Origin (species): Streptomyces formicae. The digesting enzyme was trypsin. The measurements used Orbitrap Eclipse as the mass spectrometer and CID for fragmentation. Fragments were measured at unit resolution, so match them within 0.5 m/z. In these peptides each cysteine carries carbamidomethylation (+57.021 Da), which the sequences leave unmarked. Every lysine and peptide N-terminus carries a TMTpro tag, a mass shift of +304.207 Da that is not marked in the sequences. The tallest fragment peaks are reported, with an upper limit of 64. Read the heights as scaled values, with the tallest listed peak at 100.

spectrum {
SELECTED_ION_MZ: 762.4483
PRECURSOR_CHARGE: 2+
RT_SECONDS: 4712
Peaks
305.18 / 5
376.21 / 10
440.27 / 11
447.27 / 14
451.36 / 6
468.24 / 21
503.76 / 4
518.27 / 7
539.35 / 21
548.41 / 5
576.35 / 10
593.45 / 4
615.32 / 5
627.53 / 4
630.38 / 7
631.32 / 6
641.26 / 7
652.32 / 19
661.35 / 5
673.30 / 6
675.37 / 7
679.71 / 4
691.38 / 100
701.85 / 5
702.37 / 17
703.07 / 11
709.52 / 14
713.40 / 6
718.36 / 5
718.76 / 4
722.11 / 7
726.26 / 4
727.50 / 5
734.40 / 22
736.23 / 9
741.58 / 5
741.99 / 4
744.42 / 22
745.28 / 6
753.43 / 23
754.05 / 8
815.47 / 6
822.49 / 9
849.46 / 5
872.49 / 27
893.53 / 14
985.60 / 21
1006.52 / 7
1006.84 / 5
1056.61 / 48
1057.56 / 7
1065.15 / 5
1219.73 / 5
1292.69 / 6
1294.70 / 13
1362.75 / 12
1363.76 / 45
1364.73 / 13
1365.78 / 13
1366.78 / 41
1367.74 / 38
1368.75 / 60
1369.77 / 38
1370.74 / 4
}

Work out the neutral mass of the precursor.
Result 1522.882 Da; calc: (m/z − 1.00728) × 2.

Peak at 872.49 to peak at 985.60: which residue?
Difference 113.11, in line with leucine or isoleucine (L/I) (residue mass 113.08).

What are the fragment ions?
ion	m/z
b4-18	691.38
y11	1056.61
y9	872.49
p-18^2	753.43
b1	468.24
b2	539.35
y10	985.60
b3	652.32
y7	702.37
b6	893.53
b4	709.52
a1	440.27
b5	822.49
b7	1006.52
y11 M+1	1057.56
y5	518.27
b10	1292.69
y8	815.47

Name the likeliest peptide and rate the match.
YALGLALSQAGR (almost certain)

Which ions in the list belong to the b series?
b1, b2, b3, b4, b5, b6, b7 and b10.

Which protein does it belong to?
OmpR/PhoB-type domain-containing protein (KY5_3514, A0A291QA76), residues 866 to 877.

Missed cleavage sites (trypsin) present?
Zero.